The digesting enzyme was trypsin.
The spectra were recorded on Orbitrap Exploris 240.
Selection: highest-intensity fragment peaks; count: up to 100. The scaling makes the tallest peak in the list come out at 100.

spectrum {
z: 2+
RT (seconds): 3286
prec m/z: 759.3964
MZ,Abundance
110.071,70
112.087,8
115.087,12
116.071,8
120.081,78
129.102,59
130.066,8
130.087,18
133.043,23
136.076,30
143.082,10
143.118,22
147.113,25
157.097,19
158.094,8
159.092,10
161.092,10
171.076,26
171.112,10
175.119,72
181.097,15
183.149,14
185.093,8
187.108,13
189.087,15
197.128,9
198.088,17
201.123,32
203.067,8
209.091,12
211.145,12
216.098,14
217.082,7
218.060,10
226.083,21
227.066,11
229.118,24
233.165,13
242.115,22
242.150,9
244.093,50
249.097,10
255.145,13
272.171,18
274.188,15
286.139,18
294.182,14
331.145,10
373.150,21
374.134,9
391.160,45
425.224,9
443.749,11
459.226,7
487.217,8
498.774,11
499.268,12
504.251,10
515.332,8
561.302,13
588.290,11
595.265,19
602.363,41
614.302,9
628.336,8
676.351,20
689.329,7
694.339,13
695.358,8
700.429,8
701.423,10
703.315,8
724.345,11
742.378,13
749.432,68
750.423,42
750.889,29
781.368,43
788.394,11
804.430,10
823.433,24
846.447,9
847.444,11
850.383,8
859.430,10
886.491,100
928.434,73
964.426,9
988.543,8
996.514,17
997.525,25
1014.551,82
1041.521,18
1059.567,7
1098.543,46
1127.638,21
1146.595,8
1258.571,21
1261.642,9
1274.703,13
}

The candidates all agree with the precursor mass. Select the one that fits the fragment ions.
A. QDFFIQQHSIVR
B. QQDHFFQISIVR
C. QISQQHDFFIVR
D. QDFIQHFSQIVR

QDFIQHFSQIVR, choice D. Matched b and y ions: 7 for A, 3 for B, 4 for C and 13 for D.

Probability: 99%
Labelled peaks:
110.071: H immonium
112.087: R-NH3 immonium
120.081: F immonium
158.094: y1-NH3
175.119: y1
216.098: a2
226.083: b2-H2O
227.066: b2-NH3
242.150: internal IQ
244.093: b2
274.188: y2
373.150: b3-H2O
374.134: b3-NH3
391.160: b3
443.749: y7^2+
487.217: b4-NH3
498.774: y8-H2O^2+
499.268: y8-NH3^2+
504.251: b4
515.332: y4
602.363: y5
749.432: y6
750.889: parent-NH3^2+
886.491: y7
997.525: y8-NH3
1014.551: y8
1127.638: y9
1274.703: y10